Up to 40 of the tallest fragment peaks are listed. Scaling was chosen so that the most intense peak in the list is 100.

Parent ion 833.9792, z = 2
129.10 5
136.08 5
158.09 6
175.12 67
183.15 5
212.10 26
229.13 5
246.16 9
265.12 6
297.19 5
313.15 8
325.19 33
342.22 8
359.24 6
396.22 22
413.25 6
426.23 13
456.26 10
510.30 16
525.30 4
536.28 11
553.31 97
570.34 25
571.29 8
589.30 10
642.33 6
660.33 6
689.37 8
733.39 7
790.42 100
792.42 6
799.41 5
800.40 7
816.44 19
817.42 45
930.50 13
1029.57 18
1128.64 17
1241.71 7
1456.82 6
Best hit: IPSGAIVVLQGGEAVTR (prob. 99%)
PTMs: none
Molecular formula: C73H127N21O23
Theoretical neutral mass: 1665.9414 Da
Matched intensity: 32%
Protein match: Xaa-Pro dipeptidase (DPMN_175637, A0A9D4IG83)
Species: Dreissena polymorpha
Precursor neutral mass: 1665.944 Da
Order not shown by the fragments: I1-P2, S3-A5, Q10-T16
Fragment ions:
129.10 5 none
136.08 5 none
158.09 6 y1-17
175.12 67 y1
183.15 5 a2
212.10 26 none
229.13 5 none
246.16 9 none
265.12 6 none
297.19 5 none
313.15 8 internal PSGA
325.19 33 none
342.22 8 none
359.24 6 none
396.22 22 none
413.25 6 none
426.23 13 b5
456.26 10 none
510.30 16 none
525.30 4 none
536.28 11 none
553.31 97 none
570.34 25 none
571.29 8 none
589.30 10 none
642.33 6 none
660.33 6 none
689.37 8 none
733.39 7 none
790.42 100 none
792.42 6 none
799.41 5 y8-18
800.40 7 y8-17
816.44 19 none
817.42 45 y8
930.50 13 y9
1029.57 18 y10
1128.64 17 y11
1241.71 7 y12
1456.82 6 y15

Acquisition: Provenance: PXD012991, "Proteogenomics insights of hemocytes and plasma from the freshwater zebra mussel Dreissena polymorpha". The sample was prepared from Dreissena polymorpha. Protease for the digest: trypsin. Analysis was carried out on Q Exactive.